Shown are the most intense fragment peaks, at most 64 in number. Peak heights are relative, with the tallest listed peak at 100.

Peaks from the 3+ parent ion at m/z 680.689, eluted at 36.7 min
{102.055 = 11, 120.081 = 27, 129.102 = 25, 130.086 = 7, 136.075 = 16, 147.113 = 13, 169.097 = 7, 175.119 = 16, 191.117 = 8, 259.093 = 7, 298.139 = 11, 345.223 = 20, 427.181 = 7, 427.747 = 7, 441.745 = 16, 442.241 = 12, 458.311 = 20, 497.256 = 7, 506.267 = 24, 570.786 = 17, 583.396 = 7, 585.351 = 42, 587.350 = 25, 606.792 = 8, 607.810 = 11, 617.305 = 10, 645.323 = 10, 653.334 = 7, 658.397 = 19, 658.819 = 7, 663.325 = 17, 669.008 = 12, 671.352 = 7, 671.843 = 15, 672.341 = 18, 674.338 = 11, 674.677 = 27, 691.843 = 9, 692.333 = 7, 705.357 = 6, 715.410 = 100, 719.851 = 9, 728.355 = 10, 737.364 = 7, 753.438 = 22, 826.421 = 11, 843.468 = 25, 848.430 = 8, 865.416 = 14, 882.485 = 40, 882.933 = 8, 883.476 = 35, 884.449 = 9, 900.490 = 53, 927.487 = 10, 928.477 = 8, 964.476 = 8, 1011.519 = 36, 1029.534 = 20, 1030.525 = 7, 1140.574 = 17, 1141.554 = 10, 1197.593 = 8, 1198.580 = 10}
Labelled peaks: {"y1": 175.119, "y3": 345.223, "y4": 458.311, "y5": 587.350, "y6": 658.397, "y7": 715.410, "y8": 843.468, "y9": 900.490, "y10": 1029.534, "y14^2": 728.355, "b5": 585.351, "b7": 753.438, "b8": 882.485, "b8^2": 441.745, "b9": 1011.519, "b9^2": 506.267, "b10": 1140.574, "b10^2": 570.786, "b11": 1197.593, "b12^2": 663.325, "b13^2": 691.843, "b16^2": 848.430, "y9-NH3": 883.476, "y9-NH3^2": 442.241, "y11-NH3": 1141.554, "y14-NH3^2": 719.851, "b9-H2O^2": 497.256, "prec-H2O^3": 674.677, "internal PA": 169.097, "internal EE": 259.093, "internal PAE": 298.139, "internal PAEE": 427.181, "imm(E)": 102.055, "imm(F)": 120.081}
Top candidate: FPRAIPAEEEGQGAELGLR
Conf.: very high
Intensity explained: 71%

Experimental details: The sample: run type: standard. Fragmentation | HCD. No biological sample was used; the peptides were synthesised.